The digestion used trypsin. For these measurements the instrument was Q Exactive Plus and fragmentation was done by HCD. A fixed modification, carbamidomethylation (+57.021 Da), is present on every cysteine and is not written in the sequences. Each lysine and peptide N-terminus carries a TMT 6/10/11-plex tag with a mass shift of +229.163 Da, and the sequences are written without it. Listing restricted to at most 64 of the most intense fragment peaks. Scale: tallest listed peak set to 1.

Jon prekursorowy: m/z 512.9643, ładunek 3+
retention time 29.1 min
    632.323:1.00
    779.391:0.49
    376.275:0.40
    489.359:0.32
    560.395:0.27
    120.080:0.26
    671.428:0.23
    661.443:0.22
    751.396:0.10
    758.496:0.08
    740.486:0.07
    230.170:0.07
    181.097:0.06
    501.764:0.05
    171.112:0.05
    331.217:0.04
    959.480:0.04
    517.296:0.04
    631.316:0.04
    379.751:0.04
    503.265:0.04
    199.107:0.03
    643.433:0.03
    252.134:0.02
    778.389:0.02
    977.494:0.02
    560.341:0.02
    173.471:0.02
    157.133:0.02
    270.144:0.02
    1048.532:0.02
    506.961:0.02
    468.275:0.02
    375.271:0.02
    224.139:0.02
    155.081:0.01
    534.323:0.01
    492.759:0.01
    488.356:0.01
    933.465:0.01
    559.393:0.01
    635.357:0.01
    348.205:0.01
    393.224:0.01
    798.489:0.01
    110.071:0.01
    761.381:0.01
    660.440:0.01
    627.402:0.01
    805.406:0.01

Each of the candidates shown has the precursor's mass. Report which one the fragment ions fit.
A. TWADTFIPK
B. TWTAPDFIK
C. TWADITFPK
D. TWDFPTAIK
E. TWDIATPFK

D, TWDFPTAIK. Per candidate, the matched b and y ions number 3 for A, 5 for B, 3 for C, 12 for D and 4 for E.

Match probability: 0.99
Marked peaks: 120.080 (imm(F)) | 171.112 (int(PT-CO)) | 181.097 (int(PT-H2O)) | 199.107 (int(PT)) | 230.170 (whole tag) | 252.134 (int(PTA-H2O)) | 270.144 (int(PTA)) | 331.217 (b1+) | 376.275 (y1+) | 379.751 (y5++) | 489.359 (y2+) | 506.961 (p-H2O+++) | 517.296 (b2+) | 560.395 (y3+) | 632.323 (b3+) | 643.433 (y4-H2O+) | 661.443 (y4+) | 740.486 (y5-H2O+) | 751.396 (a4+) | 758.496 (y5+) | 761.381 (b4-H2O+) | 779.391 (b4+) | 959.480 (b6-H2O+) | 977.494 (b6+) | 1048.532 (b7+)